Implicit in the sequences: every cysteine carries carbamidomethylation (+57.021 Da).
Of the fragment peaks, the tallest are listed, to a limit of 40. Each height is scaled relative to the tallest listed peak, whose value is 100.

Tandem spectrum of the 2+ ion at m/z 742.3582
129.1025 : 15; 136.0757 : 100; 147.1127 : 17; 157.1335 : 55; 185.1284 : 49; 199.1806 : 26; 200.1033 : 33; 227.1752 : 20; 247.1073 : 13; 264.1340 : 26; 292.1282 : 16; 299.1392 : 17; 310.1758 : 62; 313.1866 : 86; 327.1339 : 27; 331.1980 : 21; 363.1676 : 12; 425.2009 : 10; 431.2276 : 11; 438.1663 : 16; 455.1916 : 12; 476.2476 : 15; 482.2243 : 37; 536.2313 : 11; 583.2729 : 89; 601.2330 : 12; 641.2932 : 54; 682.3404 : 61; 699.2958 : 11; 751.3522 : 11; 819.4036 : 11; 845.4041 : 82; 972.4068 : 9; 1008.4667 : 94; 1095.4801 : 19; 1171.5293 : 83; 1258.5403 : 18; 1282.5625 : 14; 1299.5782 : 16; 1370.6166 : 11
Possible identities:
#1 LAQYYYVTGDYK | 99%
Formula: C71H98N14O21
Monoisotopic mass: 1482.7031 Da
Protein: Glycoside hydrolase family protein 48 (PSYICH_LOCUS14187, A0A9P0DCZ3)
Residues: 445-456
Protein's organism: Psylliodes chrysocephalus
Neutral mass: 1482.702 Da
Residues the ladder does not order: none
Explained peaks: 147.1127 y1; 310.1758 y2; 425.2009 y3; 482.2243 y4; 583.2729 y5; 682.3404 y6; 845.4041 y7; 1008.4667 y8; 1171.5293 y9; 1299.5782 y10; 1370.6166 y11; 185.1284 b2; 313.1866 b3; 476.2476 b4; 129.1025 y1-18; 1282.5625 y10-17; 641.2932 y10-18(2+); 157.1335 a2; 200.1033 internal AQ; 264.1340 internal QY-28; 292.1282 internal QY; 299.1392 internal YY-28; 327.1339 internal YY; 363.1676 internal AQY; 455.1916 internal QYY; 136.0757 imm(Y)
Looks chimeric with: LLYSQEMASMPSK (2+, m/z 742.86): 227.1752 b2; 331.1980 y3; 751.3522 y7; 1095.4801 y10; 1258.5403 y11

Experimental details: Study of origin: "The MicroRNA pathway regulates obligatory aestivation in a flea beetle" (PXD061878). The specimen is from Psylliodes chrysocephalus. The sample: material: whole body, adult females (pool of 4). Protease: trypsin. For these measurements the instrument was Q Exactive and fragmentation was done by HCD.